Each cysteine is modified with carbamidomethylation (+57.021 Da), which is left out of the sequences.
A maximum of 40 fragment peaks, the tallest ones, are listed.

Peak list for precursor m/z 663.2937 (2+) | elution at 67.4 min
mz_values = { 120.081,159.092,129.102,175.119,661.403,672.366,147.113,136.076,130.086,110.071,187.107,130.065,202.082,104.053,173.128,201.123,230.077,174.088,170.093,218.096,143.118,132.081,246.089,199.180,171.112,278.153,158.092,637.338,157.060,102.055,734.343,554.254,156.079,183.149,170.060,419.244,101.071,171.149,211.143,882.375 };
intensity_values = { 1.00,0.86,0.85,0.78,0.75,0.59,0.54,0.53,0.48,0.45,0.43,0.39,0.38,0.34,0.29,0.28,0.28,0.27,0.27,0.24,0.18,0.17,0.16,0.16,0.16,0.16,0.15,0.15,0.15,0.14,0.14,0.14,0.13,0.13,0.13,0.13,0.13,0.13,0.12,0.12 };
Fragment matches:
imm F 120.081
y1-H2O 129.102
y1 147.113
imm Y 136.076
y1-NH3 130.086
b2 202.082
imm M 104.053
a2 174.088
y2 278.153
y9-NH3^2 554.254
Candidates, best first: {"NSLESYAFNMK plus a sodium ion in place of a proton (+21.982 Da), site not determined": "25%"}

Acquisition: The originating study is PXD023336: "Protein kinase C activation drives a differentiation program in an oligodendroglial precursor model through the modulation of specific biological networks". The sample was obtained from Homo sapiens. Proteins were digested with trypsin. Measured on Q Exactive (HCD).